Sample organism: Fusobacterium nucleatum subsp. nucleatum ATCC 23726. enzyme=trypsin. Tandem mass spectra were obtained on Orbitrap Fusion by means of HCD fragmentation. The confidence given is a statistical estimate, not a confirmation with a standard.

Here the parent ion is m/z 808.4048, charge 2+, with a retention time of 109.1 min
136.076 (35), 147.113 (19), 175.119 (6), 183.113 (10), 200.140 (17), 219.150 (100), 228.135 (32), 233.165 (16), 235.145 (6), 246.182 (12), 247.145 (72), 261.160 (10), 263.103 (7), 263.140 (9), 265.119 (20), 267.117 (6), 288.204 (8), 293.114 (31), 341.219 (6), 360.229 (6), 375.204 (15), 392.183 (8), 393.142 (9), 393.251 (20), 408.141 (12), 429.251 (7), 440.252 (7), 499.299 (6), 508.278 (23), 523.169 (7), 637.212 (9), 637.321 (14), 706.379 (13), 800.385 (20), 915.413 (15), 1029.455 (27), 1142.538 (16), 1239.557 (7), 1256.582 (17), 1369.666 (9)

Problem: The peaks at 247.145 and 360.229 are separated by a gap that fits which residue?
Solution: Between the peaks lies a gap of 113.084, matching leucine or isoleucine (L/I), for which the residue mass is 113.084.

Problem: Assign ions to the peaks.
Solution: 219.150 = a2+ | 247.145 = b2+ | 136.076 = Imm-Y | 228.135 = int(LN) | 293.114 = int(YE) | 1029.455 = y8+ | 508.278 = y4+ | 265.119 = int(YE-CO) | 800.385 = y6+ | 393.251 = y3+ | 147.113 = y1+ | 200.140 = int(LN-CO) | 1256.582 = y10+ | 233.165 = int(FL-CO) | 1142.538 = y9+ | 375.204 = int(FLN) | 915.413 = y7+ | 637.321 = y5+ | 408.141 = int(DYE) | 246.182 = y2+ | 261.160 = int(FL) | 1369.666 = y11+ | 393.142 = int(NDY) | 392.183 = y6-NH3++ | 1239.557 = y10-NH3+ | 263.103 = int(DF) | 523.169 = int(DYED) | 360.229 = b3+ | 341.219 = int(LNL)

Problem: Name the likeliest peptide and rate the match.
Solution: VFLNLNDYEDFVK
Confidence in the match: almost certain

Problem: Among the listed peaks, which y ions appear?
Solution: y1, y2, y3, y4, y5, y6, y7, y8, y9, y10 and y11.

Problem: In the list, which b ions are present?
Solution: b2 and b3.